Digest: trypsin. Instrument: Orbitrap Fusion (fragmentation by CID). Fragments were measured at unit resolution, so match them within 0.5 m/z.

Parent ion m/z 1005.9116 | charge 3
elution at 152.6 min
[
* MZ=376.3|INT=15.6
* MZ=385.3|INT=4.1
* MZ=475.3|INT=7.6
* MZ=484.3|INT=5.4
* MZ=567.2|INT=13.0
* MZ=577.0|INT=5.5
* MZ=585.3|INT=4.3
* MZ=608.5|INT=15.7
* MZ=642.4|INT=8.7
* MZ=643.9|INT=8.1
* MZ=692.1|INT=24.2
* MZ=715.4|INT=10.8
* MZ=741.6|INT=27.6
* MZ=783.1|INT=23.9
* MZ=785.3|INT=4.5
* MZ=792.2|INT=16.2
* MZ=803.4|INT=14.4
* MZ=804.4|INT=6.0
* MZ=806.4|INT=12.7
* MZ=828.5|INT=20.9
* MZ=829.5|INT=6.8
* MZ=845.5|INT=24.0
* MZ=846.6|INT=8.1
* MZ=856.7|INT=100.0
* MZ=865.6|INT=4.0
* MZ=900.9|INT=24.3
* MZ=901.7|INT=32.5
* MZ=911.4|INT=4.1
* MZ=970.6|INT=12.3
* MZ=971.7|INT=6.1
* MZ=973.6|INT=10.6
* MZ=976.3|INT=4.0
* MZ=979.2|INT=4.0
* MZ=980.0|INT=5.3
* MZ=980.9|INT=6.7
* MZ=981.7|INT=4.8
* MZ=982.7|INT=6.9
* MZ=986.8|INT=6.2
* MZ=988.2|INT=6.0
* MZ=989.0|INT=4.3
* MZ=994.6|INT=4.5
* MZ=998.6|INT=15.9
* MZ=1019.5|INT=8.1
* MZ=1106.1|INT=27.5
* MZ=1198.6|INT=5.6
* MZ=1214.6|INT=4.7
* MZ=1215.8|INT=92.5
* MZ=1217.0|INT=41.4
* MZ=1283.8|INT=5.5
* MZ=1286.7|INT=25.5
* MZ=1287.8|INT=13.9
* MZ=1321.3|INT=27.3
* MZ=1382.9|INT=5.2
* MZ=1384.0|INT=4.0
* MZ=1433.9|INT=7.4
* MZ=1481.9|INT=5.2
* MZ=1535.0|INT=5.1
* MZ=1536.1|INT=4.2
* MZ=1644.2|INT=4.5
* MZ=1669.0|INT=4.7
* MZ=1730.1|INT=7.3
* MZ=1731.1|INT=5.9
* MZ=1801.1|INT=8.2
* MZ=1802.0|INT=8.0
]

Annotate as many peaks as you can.
b14-H2O^2 (856.7), y9 (1215.8), y9 M+1 (1217.0), b12^2 (741.6), b19^2 (1106.1), y10 (1286.7), b15^2 (900.9), b11^2 (692.1), b13-H2O^2 (783.1), b6 (828.5), b13^2 (792.2), b7 (998.6), y9^2 (608.5), y1 (376.3), y10 M+1 (1287.8), y5 (806.4), a7 (970.6), b5 (715.4), b10^2 (642.4), b15 (1801.1), y7 (1019.5), y10^2 (643.9), b15 M+1 (1802.0), y2 (475.3), y11 (1433.9), b14 (1730.1), b6 M+1 (829.5), b14 M+1 (1731.1), b10 (1283.8), b9^2 (577.0), b11 (1382.9), b12 (1481.9), b14^2 (865.6), b11 M+1 (1384.0)

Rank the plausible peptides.
* (tmt)-VETGVLK(ac)PGMVVTFAPVNVTTEVK(tmt)	confident